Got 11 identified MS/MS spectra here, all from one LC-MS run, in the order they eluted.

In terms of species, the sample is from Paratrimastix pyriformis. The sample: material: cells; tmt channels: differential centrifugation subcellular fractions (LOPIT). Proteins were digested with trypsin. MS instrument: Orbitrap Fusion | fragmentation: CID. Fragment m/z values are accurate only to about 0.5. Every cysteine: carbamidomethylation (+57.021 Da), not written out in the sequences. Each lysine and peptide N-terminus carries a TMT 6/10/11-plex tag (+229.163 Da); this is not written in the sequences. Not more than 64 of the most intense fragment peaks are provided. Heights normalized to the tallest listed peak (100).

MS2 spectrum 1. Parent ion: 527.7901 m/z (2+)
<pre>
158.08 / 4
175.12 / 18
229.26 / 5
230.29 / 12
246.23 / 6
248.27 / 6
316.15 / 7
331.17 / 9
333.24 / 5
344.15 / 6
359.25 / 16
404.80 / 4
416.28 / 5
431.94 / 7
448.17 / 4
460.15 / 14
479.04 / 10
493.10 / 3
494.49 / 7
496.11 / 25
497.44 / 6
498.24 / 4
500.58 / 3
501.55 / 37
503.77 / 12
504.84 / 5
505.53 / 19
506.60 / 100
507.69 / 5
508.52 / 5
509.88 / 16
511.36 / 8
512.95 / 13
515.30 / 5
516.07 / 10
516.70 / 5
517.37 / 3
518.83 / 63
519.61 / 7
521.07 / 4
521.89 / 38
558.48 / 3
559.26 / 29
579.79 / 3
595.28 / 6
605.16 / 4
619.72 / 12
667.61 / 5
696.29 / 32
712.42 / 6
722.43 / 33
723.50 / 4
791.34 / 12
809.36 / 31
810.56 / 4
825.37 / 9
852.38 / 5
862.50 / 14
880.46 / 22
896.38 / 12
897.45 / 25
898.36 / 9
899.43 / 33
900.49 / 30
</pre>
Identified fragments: y1-NH3 at 158.08 | y1 at 175.12 | y2 at 246.23 | y3-NH3 at 316.15 | a1 at 331.17 | y3 at 333.24 | b1 at 359.25 | b2 at 460.15 | y4 at 496.11 | p-H2O²⁺ at 518.83 | b3 at 559.26 | y5 at 595.28 | y6 at 696.29 | b4 at 722.43 | b4+i at 723.50 | b5-H2O at 791.34 | b5 at 809.36 | b5+i at 810.56 | a6 at 852.38 | b6-H2O at 862.50 | b6 at 880.46
Rank 1: ETVYSAR
Probability: 99%
Chemical formula: C43[13C]4H76N11[15N]O15
Precursor mass error: -0.1 ppm
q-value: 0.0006
Protein match: DUF4549 domain-containing protein (PAPYR_9468, A0ABQ8UAY0)

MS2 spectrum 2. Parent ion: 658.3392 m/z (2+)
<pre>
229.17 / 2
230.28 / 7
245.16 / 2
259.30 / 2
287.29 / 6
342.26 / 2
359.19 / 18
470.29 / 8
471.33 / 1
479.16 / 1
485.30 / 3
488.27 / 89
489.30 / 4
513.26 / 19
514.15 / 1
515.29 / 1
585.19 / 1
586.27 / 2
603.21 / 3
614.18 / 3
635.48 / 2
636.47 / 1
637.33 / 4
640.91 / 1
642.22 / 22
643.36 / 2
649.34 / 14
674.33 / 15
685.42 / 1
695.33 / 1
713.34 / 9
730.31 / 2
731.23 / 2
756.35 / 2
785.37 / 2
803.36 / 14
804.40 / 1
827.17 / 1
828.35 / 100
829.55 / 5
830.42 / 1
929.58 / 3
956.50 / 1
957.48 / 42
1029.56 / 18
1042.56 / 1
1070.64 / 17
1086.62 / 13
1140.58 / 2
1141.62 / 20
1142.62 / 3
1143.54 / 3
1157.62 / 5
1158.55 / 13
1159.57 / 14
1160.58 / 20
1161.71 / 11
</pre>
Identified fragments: y2-NH3 at 229.17 | a1 at 259.30 | b1 at 287.29 | y3-NH3 at 342.26 | y3 at 359.19 | y4-H2O at 470.29 | a3 at 485.30 | y4 at 488.27 | y4+i at 489.30 | b3 at 513.26 | b3+i at 514.15 | y5 at 603.21 | a4 at 614.18 | b4 at 642.22 | b4+i at 643.36 | p-H2O²⁺ at 649.34 | y6 at 674.33 | b5-H2O at 695.33 | b5 at 713.34 | y7-H2O at 785.37 | y7 at 803.36 | y7+i at 804.40 | b6 at 828.35 | b6+i at 829.55 | b7 at 957.48 | y9 at 1029.56 | b8 at 1070.64 | b9 at 1141.62 | b9+i at 1142.62
Rank 1: GPEEADELAR
Probability: 99%
Chemical formula: C52[13C]4H91N14[15N]O21
Precursor mass error: +1.5 ppm
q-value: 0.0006
Protein match: Glucose-6-phosphate 1-dehydrogenase (PAPYR_3263, A0ABQ8UN60)

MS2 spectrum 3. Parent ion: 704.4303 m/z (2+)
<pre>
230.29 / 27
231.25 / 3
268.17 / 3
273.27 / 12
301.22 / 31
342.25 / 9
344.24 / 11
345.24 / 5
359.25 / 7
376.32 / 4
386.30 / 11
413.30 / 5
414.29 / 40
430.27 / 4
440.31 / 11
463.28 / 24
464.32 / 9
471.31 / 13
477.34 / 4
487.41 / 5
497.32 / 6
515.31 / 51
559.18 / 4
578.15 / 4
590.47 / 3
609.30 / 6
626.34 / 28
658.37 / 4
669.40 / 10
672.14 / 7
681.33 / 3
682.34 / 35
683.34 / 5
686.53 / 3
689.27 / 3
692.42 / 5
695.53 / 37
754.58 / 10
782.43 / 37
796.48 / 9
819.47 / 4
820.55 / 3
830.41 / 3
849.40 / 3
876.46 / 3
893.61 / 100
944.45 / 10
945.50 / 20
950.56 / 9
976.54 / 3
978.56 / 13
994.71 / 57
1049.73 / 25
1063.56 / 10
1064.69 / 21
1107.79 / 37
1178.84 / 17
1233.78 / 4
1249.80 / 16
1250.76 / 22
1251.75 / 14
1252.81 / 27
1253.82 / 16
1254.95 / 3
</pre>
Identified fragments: a1 at 273.27 | b1 at 301.22 | y3-NH3 at 342.25 | y3 at 359.25 | a2 at 386.30 | y4-NH3 at 413.30 | b2 at 414.29 | y4 at 430.27 | a3 at 487.41 | b3-H2O at 497.32 | b3 at 515.31 | y6-NH3 at 609.30 | y6 at 626.34 | b5 at 669.40 | p-H2O²⁺ at 695.53 | a6 at 754.58 | b6 at 782.43 | y8 at 796.48 | y9-NH3 at 876.46 | y9 at 893.61 | a8 at 950.56 | y10-H2O at 976.54 | b8 at 978.56 | y10 at 994.71 | b9 at 1049.73 | y11 at 1107.79 | b11 at 1233.78
Rank 1: AITPGLPVAPSR
Probability: 99%
Chemical formula: C61[13C]4H111N16[15N]O17
Precursor mass error: +0.9 ppm
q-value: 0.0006
Protein match: Sec16 Sec23-binding domain-containing protein (PAPYR_5208, A0ABQ8ULS4)

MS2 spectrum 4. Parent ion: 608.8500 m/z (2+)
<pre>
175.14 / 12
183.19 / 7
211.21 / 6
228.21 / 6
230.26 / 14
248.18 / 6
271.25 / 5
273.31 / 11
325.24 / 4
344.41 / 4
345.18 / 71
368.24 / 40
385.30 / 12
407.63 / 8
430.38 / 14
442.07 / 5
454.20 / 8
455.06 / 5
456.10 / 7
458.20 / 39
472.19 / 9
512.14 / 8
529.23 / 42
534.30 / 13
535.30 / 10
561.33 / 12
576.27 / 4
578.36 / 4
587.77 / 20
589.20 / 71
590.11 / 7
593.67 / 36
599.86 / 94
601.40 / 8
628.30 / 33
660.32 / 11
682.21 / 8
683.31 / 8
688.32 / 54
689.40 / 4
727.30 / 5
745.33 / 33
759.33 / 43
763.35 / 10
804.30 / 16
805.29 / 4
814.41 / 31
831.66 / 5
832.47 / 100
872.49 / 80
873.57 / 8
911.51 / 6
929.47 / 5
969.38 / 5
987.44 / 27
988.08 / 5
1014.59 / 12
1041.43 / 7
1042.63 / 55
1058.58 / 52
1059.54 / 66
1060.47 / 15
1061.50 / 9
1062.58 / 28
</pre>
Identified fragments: y1 at 175.14 | b1 at 345.18 | y3 at 385.30 | y4-H2O at 454.20 | b2 at 458.20 | y4 at 472.19 | y5-NH3 at 512.14 | y5 at 529.23 | a3 at 561.33 | b3 at 589.20 | b3+i at 590.11 | p-H2O²⁺ at 599.86 | y6 at 628.30 | a4 at 660.32 | b4 at 688.32 | b4+i at 689.40 | b5-H2O at 727.30 | b5 at 745.33 | y7 at 759.33 | b6 at 832.47 | y8 at 872.49 | y8+i at 873.57 | b7-H2O at 911.51 | b7 at 929.47 | b8 at 1042.63
Rank 1: DLMVGSPLR
Probability: 99%
Chemical formula: C50[13C]4H94N13[15N]O15S
Precursor mass error: +0.5 ppm
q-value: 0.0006
Protein match: Transmembrane protein (PAPYR_2626, A0ABQ8US48)

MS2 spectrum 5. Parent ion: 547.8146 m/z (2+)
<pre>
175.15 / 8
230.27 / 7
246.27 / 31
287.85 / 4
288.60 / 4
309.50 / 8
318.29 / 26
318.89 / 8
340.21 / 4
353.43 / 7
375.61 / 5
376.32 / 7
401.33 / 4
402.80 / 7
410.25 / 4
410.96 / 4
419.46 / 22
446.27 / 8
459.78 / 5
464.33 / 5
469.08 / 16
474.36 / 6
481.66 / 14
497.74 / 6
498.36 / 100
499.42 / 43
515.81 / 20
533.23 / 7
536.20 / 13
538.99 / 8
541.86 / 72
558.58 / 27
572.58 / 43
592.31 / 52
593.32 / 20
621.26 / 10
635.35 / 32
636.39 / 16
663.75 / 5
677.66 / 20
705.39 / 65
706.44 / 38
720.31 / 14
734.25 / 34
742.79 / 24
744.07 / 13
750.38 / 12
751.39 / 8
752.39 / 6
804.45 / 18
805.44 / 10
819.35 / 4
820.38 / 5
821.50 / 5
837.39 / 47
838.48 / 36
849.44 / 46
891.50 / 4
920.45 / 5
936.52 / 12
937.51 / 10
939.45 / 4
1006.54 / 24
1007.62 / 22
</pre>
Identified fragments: y1 at 175.15 | y2 at 246.27 | a2 at 446.27 | p-H2O²⁺ at 538.99 | y5 or b3 at 621.26 | b4 at 720.31 | b5 at 849.44 | b6 at 920.45
Rank 1: LMFVEAR
Probability: 90%
Chemical formula: C47[13C]4H84N11[15N]O12S
Precursor mass error: -1.0 ppm
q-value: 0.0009
Protein match: Uncharacterized protein (PAPYR_5221, A0ABQ8UI81)

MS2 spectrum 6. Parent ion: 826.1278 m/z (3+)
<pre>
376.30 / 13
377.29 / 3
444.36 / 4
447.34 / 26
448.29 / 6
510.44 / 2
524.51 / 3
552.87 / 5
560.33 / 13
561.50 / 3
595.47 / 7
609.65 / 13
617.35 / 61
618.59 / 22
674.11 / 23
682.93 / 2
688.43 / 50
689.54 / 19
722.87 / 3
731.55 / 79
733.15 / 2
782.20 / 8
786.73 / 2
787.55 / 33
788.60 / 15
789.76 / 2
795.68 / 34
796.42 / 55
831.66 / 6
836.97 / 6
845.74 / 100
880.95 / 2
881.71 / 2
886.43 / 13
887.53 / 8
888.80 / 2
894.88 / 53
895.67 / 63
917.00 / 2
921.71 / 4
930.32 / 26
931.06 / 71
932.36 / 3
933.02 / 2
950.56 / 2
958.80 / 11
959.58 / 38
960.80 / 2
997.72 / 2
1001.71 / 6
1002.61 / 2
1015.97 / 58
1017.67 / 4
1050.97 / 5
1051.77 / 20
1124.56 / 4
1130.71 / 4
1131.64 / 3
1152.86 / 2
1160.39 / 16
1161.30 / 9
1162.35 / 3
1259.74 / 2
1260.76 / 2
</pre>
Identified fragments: y1 at 376.30 | y1+i at 377.29 | y2 at 447.34 | y2+i at 448.29 | b6²⁺ at 552.87 | y3 at 560.33 | y3+i at 561.50 | b7²⁺ at 609.65 | y4 at 617.35 | b8²⁺ at 674.11 | y5 at 688.43 | y5+i at 689.54 | b9²⁺ at 731.55 | y6 at 787.55 | y6+i at 788.60 | y13²⁺ at 795.68 | b11²⁺ at 845.74 | b12²⁺ at 894.88 | b13²⁺ at 930.32 | b14²⁺ at 958.80 | b15²⁺ at 1015.97 | b16²⁺ at 1050.97 | y9 at 1130.71 | y9+i at 1131.64 | y10 at 1259.74 | y10+i at 1260.76
Rank 1: GKNECGIEDEVVAGLAK
Probability: 99%
Chemical formula: C98[13C]12H185N24[15N]3O34S
Precursor mass error: +0.2 ppm
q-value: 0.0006
Protein match: Cathepsin B (PAPYR_4851, A0ABQ8UJB0)

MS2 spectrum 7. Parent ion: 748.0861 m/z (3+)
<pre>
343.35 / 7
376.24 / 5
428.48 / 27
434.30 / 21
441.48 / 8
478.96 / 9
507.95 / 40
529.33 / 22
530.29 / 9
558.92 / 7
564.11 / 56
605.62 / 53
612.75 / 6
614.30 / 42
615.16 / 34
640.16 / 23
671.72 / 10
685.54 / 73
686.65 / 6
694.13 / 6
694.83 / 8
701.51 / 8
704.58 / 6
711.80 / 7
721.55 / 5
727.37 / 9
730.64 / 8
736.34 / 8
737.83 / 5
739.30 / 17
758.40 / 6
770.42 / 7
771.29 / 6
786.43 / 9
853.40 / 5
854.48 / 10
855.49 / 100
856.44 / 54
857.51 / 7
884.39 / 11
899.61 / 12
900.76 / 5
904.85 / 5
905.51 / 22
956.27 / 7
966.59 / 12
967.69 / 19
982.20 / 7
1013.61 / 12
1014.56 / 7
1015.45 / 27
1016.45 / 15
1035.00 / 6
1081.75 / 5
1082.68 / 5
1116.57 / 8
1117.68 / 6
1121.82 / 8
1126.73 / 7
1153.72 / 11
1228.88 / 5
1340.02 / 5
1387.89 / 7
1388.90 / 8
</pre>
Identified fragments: y9²⁺ at 428.48 | y4 at 434.30 | b8²⁺ at 478.96 | y11²⁺ at 558.92 | b10²⁺ at 564.11 | b11-H2O²⁺ at 605.62 | b11²⁺ at 614.30 | b5 or b12-H2O²⁺ at 685.54 | y7 at 701.51 | y8 at 758.40 | y16-H2O²⁺ at 770.42 | b6 at 786.43 | y9 at 855.49 | y9+i at 856.44 | b7 at 899.61 | b7+i at 900.76 | b17²⁺ at 905.51 | b19-H2O²⁺ at 982.20 | b9 at 1013.61 | b9+i at 1014.56 | y10 at 1015.45 | y10+i at 1016.45 | y11 at 1116.57 | y11+i at 1117.68 | b10 at 1126.73 | b12 at 1387.89 | b12+i at 1388.90
Rank 1: AGLTLTIGGLTCPGPAVTASR
Probability: 99%
Chemical formula: C94[13C]4H169N26[15N]O30S
Precursor mass error: +0.5 ppm
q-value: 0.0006
Protein match: IPT/TIG domain protein (PAPYR_8378, A0ABQ8UD88)

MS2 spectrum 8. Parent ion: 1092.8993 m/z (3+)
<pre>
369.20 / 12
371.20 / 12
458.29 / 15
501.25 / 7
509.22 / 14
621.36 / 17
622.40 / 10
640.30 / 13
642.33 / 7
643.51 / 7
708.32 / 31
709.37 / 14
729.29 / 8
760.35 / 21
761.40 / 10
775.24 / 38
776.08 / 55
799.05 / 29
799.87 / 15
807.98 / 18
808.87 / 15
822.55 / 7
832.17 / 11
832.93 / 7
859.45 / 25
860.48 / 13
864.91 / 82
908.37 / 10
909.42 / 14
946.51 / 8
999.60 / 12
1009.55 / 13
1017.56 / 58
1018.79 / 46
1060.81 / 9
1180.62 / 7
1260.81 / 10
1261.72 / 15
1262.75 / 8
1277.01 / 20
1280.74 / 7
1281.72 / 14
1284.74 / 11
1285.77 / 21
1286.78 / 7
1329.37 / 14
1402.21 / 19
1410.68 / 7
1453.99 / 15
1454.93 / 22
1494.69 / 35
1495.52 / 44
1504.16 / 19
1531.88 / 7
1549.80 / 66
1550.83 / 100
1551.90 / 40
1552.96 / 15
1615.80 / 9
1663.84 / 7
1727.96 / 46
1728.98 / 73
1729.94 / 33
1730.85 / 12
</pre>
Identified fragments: y3 at 371.20 | y4 at 458.29 | b3 at 501.25 | y5 at 621.36 | y6 at 708.32 | y6+i at 709.37 | b6 at 760.35 | b6+i at 761.40 | b16-H2O²⁺ at 799.05 | b16²⁺ at 807.98 | y16²⁺ at 832.17 | b7 at 859.45 | b7+i at 860.48 | b17²⁺ at 864.91 | y8 at 908.37 | b8 at 946.51 | y9 at 1009.55 | b9 at 1017.56 | y12 at 1280.74 | b12 at 1284.74 | b28²⁺ at 1410.68 | b29²⁺ at 1453.99 | y15-H2O at 1531.88 | y15 at 1549.80 | b17 at 1727.96
Rank 1: ASLSGDVSAAPVGDSAIPATGDVTSLSYSVPR
Probability: 90%
Chemical formula: C138[13C]4H231N36[15N]O51
Precursor mass error: +1.1 ppm
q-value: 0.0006
Protein match: Serine/threonine-protein phosphatase PP1 isozyme 9 (PAPYR_125, A0ABQ8UUX6)

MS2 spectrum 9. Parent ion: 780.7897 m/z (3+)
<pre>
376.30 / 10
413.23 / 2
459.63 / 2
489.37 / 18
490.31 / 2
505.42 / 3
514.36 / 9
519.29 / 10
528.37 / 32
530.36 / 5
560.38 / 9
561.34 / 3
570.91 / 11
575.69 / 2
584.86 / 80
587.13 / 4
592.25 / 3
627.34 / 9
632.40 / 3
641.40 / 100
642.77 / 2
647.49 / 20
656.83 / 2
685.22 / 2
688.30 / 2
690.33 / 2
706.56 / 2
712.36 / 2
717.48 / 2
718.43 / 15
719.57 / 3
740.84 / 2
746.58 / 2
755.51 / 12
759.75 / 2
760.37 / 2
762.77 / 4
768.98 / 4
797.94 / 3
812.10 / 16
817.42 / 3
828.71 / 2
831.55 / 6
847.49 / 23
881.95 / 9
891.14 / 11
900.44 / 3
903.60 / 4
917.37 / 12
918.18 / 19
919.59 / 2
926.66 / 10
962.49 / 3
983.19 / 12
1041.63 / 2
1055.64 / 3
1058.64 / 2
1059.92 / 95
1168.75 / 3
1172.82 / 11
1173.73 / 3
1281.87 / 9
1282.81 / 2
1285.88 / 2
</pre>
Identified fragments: y1 at 376.30 | y2 at 489.37 | y2+i at 490.31 | b7²⁺ at 528.37 | y8²⁺ at 530.36 | y3 at 560.38 | y3+i at 561.34 | b8²⁺ at 584.86 | y9²⁺ at 587.13 | b3 at 592.25 | b9-H2O²⁺ at 632.40 | b9²⁺ at 641.40 | y4 at 647.49 | y5 at 718.43 | y5+i at 719.57 | b11²⁺ at 755.51 | y12²⁺ at 762.77 | b12²⁺ at 812.10 | b5 at 817.42 | y6 at 831.55 | b13²⁺ at 847.49 | b14-H2O²⁺ at 881.95 | b14²⁺ at 891.14 | b6-H2O at 900.44 | b15²⁺ at 926.66 | y7 at 962.49 | b16²⁺ at 983.19 | y8-H2O at 1041.63 | b7 at 1055.64 | b8 at 1168.75 | y9 at 1172.82 | y9+i at 1173.73 | b9 at 1281.87 | b9+i at 1282.81 | y10 at 1285.88
Rank 1: TFNPQTHLLPMLASAIK
Probability: 99%
Chemical formula: C102[13C]8H180N24[15N]2O27S
Precursor mass error: +1.4 ppm
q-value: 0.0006
Protein match: aspartyl aminopeptidase (PAPYR_2883, A0ABQ8UV87)

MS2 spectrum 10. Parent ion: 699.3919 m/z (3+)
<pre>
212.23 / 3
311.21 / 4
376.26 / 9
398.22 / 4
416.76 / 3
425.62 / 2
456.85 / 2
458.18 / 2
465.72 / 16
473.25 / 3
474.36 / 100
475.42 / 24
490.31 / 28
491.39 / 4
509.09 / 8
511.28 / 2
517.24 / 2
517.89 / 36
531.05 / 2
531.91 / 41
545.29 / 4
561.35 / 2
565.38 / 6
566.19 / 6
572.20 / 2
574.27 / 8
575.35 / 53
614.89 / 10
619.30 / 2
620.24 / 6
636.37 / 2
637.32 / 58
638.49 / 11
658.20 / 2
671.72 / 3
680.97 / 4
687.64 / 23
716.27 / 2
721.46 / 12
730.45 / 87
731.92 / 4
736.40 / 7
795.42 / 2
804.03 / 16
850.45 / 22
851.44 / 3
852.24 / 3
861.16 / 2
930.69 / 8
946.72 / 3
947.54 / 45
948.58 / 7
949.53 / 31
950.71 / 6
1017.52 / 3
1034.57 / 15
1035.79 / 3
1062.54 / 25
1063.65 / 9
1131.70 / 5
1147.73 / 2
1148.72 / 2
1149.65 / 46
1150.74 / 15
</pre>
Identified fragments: y1 at 376.26 | y6²⁺ at 474.36 | y2 at 490.31 | y2+i at 491.39 | y7²⁺ at 517.89 | b7²⁺ at 531.91 | y8-H2O²⁺ at 565.38 | y8²⁺ at 574.27 | b8²⁺ at 575.35 | b9-H2O²⁺ or y9-H2O²⁺ at 614.89 | y3-H2O at 619.30 | b3 at 620.24 | y3 at 637.32 | y3+i at 638.49 | b10²⁺ at 680.97 | b4 or b11-H2O²⁺ at 721.46 | b11²⁺ at 730.45 | y4 at 736.40 | b12²⁺ at 804.03 | y5 or b5 at 850.45 | b13²⁺ at 861.16 | y6 at 947.54 | y6+i at 948.58 | b6 at 949.53 | b6+i at 950.71 | y7-NH3 at 1017.52 | y7 at 1034.57 | b7 at 1062.54 | b7+i at 1063.65 | y8 at 1147.73 | b8 at 1149.65 | b8+i at 1150.74
Rank 1: WGFTEVLSPNVFNK
Probability: 99%
Chemical formula: C94[13C]8H152N20[15N]2O25
Precursor mass error: +1.5 ppm
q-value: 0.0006
Protein match: threonine--tRNA ligase (PAPYR_30, A0ABQ8UUP6)

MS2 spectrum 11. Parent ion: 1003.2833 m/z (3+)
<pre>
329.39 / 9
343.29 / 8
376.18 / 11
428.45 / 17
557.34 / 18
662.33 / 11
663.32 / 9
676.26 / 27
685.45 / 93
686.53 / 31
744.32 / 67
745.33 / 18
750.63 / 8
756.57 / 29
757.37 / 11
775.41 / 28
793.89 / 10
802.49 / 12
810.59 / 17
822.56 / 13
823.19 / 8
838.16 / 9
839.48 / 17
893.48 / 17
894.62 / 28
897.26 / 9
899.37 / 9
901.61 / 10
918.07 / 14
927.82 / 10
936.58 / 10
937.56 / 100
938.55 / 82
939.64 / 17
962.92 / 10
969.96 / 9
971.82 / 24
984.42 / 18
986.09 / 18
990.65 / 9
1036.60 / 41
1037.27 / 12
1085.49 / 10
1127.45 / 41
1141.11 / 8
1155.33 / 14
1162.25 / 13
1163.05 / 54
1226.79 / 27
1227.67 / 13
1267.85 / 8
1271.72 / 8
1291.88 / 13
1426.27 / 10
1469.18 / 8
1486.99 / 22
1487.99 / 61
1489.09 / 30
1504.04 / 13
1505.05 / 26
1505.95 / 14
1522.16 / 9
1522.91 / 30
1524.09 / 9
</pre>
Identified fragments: y4²⁺ at 343.29 | y1 at 376.18 | b3 at 557.34 | y4 at 685.45 | y4+i at 686.53 | y12²⁺ at 744.32 | y5 at 756.57 | y13²⁺ at 793.89 | y6 or y15²⁺ at 893.48 | b7 at 937.56 | y18²⁺ at 1036.60 | b21²⁺ at 1162.25 | y12 at 1486.99
Rank 1: VVEPALVPSTLSVPVGNLLHAPLVK
Probability: 90%
Chemical formula: C135[13C]8H241N31[15N]2O36
Precursor mass error: +1.0 ppm
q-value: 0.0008
Protein match: Phosphatidylinositol-glycan biosynthesis class X protein (PAPYR_8301, A0ABQ8UB01)